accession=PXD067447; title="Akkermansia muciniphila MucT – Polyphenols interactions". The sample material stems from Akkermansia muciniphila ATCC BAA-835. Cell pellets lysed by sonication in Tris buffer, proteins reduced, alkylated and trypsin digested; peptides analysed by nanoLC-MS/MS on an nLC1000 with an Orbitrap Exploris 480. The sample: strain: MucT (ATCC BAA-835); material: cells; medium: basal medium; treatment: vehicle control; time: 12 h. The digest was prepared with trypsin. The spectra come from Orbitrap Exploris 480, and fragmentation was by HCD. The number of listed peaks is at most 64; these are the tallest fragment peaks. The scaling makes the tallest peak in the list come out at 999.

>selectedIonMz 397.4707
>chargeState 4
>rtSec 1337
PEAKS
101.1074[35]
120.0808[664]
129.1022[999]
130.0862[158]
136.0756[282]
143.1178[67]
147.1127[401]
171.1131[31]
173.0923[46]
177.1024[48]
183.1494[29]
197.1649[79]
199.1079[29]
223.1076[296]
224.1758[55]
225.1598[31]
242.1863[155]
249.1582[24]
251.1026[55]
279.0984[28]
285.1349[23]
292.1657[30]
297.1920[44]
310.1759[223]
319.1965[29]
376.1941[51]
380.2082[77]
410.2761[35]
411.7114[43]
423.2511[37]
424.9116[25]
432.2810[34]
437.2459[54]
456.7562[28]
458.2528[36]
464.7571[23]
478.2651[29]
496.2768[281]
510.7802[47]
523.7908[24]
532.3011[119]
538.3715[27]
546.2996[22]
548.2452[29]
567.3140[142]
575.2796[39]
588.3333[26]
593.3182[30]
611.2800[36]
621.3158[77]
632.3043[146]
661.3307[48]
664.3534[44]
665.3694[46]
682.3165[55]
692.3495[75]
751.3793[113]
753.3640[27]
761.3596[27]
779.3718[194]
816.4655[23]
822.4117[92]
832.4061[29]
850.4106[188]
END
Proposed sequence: KLPAKYDGFAVSYK - 0.99
Modified residues: none | Formula: C76H115N17O20 | Calculated monoisotopic mass: 1585.8504 Da | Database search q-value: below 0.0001 | Protein: Tetratricopeptide repeat protein (Amuc_0543, B2UP11) | Species: Akkermansia muciniphila | Measured neutral mass: 1585.854 Da
Fragment assignments:
y1-H2O+: 129.1022
immonium F: 120.0808
y1+: 147.1127
int(SY-CO): 223.1076
immonium Y: 136.0756
y4+: 496.2768
y2+: 310.1759
y1-NH3+: 130.0862
b2+: 242.1863
int(PAKYDG): 632.3043
y5+: 567.3140
int(AV-CO): 143.1178
b2-H2O+: 224.1758
int(SY): 251.1026
b8++: 437.2459
b9++: 510.7802
int(PAK): 297.1920
int(PAKYD): 575.2796
a1+: 101.1074
b4+: 410.2761
b2-NH3+: 225.1598
int(AV): 171.1131
y2-H2O+: 292.1657
y4-H2O+: 478.2651
y3++: 199.1079
int(YD): 279.0984
b5+: 538.3715
b7+: 816.4655
b10++: 546.2996